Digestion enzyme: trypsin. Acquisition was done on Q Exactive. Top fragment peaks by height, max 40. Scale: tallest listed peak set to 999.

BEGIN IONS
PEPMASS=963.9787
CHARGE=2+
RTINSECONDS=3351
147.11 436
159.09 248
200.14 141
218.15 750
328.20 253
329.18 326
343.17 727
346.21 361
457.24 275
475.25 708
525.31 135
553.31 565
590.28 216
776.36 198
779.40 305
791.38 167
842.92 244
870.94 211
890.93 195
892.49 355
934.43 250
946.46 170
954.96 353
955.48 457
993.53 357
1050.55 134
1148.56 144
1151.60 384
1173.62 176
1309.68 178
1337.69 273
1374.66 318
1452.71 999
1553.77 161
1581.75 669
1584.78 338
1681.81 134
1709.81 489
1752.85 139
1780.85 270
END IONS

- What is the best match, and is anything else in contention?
  GERPLPELTGTWDEQAK
Conf.: 99%
Lower-ranked matches: none

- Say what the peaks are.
  147.11: y(1), 159.09: Imm-W, 200.14: y(2)-H2O, 218.15: y(2), 328.20: y(3)-H2O, 329.18: y(3)-NH3, 343.17: b(3), 346.21: y(3), 457.24: y(4)-H2O, 475.25: y(4), 525.31: a(5), 553.31: b(5), 590.28: y(5), 776.36: y(6), 779.40: b(7), 791.38: b(14)^2+, 870.94: y(15)^2+, 890.93: b(16)^2+, 892.49: b(8), 934.43: y(8), 955.48: p-NH3^2+, 993.53: b(9), 1050.55: b(10), 1148.56: y(10), 1151.60: b(11), 1309.68: a(12), 1337.69: b(12), 1374.66: y(12), 1452.71: b(13), 1553.77: a(14), 1581.75: b(14), 1584.78: y(14), 1681.81: a(15), 1709.81: b(15), 1752.85: a(16), 1780.85: b(16)

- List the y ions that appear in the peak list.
  y1, y2, y3, y4, y5, y6, y8, y10, y12, y14 and y15.

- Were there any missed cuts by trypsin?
  None present.

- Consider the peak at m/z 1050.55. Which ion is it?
  It is b(10) at m/z 1050.55: the first 10 residues (GERPLPELTG), charge 1+.

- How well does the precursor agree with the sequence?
  Since the calculated m/z is 963.9814, the error works out to -2.8 ppm.